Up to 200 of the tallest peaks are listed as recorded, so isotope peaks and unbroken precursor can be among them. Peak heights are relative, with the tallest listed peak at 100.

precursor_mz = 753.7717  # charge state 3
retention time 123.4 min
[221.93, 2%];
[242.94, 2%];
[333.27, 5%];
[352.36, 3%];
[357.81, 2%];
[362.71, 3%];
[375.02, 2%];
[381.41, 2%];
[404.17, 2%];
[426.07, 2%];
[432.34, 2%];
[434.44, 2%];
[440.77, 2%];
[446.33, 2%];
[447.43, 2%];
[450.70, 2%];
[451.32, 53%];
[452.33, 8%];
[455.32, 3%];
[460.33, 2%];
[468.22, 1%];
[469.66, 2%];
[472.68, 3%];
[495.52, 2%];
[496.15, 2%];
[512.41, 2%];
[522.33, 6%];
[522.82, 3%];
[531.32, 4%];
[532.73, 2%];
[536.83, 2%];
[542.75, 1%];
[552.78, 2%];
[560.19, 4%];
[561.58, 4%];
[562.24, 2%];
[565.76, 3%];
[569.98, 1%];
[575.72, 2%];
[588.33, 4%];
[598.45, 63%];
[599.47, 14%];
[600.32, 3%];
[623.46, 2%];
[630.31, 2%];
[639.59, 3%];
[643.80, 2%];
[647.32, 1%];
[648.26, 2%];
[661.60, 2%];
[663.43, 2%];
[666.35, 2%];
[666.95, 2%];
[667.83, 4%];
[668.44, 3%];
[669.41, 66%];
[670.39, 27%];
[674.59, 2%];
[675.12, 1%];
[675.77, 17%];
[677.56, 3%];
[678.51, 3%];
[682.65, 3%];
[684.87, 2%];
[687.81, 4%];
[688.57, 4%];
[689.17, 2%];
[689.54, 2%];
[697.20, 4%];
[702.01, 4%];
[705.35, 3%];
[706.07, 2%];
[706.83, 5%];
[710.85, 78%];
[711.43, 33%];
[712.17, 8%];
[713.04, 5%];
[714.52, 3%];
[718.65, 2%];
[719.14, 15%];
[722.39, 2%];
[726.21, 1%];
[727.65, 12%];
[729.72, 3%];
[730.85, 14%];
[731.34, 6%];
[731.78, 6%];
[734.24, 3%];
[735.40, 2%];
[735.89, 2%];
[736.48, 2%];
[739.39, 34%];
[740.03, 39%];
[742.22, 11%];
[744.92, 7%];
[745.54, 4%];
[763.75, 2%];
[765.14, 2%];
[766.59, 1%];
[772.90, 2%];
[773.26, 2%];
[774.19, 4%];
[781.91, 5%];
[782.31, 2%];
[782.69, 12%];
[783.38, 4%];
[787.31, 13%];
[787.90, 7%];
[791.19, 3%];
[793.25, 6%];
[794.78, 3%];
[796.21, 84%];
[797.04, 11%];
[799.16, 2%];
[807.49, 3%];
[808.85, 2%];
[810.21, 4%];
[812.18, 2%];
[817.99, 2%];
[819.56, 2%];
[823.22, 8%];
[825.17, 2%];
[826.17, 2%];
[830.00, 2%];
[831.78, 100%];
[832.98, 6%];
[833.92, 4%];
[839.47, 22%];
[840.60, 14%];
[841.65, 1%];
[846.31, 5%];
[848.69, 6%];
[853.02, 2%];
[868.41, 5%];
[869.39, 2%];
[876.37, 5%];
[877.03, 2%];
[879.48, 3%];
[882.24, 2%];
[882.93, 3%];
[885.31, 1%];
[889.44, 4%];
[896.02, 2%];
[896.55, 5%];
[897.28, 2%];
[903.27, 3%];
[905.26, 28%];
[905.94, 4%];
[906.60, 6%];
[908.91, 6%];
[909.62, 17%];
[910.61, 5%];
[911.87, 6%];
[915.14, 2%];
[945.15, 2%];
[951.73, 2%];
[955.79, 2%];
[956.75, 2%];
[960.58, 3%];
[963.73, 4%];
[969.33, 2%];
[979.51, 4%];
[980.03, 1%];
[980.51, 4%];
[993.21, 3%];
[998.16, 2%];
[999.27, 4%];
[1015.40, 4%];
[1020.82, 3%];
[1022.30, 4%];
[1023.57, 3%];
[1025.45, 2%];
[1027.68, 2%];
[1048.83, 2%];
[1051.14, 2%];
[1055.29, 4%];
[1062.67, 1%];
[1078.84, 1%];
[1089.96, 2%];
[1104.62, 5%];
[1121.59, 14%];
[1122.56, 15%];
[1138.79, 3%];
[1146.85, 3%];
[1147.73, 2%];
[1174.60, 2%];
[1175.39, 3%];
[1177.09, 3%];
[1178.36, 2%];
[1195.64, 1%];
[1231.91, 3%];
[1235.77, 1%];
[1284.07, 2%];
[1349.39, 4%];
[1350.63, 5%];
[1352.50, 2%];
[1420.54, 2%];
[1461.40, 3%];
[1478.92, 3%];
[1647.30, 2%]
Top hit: (tmtpro)-YGGLDVLVNNAGIAFK(tmtpro), 99%
Mods: a TMTpro tag on the N-terminus and a TMTpro tag on K16
Elemental formula: C92[13C]14H169N21[15N]4O28
Calculated mass: 2258.2920 Da
Share of listed intensity explained: 50%
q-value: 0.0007
Protein's organism: Mus musculus
Termini: one end was not made by the enzyme
Peak assignments: 451.32 [y1], 452.33 [y1 isotope], 598.45 [y2], 599.47 [y2 isotope], 669.41 [y3], 670.39 [y3 isotope], 675.77 [y10 2+ or b10 2+], 710.85 [b11 2+], 730.85 [b12-H2O 2+ or b12-NH3 2+], 739.39 [b12 2+], 782.69 [y4], 796.21 [b13 2+], 831.78 [b14 2+], 839.47 [y5 or y13 2+], 905.26 [b15 2+], 909.62 [b6], 1121.59 [b8], 1138.79 [y8]

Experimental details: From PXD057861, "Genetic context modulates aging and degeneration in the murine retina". Source organism: Mus musculus. Recorded for this sample: material: retina; mixed conditions: nine mouse strains at 4, 12 and 18 months, both sexes, plus pooled carrier channel. The enzyme used for digestion was trypsin. The peptide ions were fragmented by CID; the mass spectrometer was Orbitrap Eclipse. Fragment masses are of low resolution, good to about 0.5 m/z.